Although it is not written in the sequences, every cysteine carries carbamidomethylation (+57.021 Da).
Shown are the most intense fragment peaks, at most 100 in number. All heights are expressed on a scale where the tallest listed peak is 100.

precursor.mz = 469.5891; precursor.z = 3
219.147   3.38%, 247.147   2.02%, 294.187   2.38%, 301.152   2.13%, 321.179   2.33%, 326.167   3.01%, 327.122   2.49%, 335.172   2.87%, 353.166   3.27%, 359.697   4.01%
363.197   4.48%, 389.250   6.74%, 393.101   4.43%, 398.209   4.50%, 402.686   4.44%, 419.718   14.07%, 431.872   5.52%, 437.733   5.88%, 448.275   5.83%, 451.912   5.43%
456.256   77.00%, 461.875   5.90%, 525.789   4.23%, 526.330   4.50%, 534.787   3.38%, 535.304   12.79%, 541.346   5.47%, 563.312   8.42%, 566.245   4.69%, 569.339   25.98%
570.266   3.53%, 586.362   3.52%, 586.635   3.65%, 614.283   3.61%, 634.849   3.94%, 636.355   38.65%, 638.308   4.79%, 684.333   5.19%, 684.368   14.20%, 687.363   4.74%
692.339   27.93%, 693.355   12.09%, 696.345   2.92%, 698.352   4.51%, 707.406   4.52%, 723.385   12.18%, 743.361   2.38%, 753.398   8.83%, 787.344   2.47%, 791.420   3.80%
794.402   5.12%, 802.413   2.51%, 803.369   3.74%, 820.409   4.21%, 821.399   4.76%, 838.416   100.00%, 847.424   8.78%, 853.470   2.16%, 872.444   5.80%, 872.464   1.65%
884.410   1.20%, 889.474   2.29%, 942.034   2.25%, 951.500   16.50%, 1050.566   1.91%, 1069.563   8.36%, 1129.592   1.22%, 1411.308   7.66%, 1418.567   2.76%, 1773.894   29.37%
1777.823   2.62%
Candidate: RAEVLDSTK[hydroxyisobutyryl]SSK 75%; or RAEVLDSTKSSK[hydroxyisobutyryl] 10%
Source protein: Cytochrome b-c1 complex subunit Rieske, mitochondrial (Uqcrfs1, Q9CR68)
Position in protein: 93-104
Ion assignments for the first candidate: y3 (321.179) | y4 (535.304) | y5 (636.355) | y6 (723.385) | y7 (838.416) | y7^2 (419.718) | y8 (951.500) | y9 (1050.566) | y9^2 (525.789) | b4 (456.256) | b5 (569.339) | b6 (684.368) | b8 (872.444) | y7-18 (820.409) | y7-17 (821.399) | b7-18 (753.398) | b9-17 (1069.563) | b9-18^2 (534.787) | a5 (541.346)

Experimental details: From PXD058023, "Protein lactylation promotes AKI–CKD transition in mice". Sample origin: Mus musculus. Experimental condition: material: kidney. The digest was prepared with trypsin. Acquired on timsTOF Pro. Where isotope peaks gave a fragment's charge, it was converted to its singly charged m/z.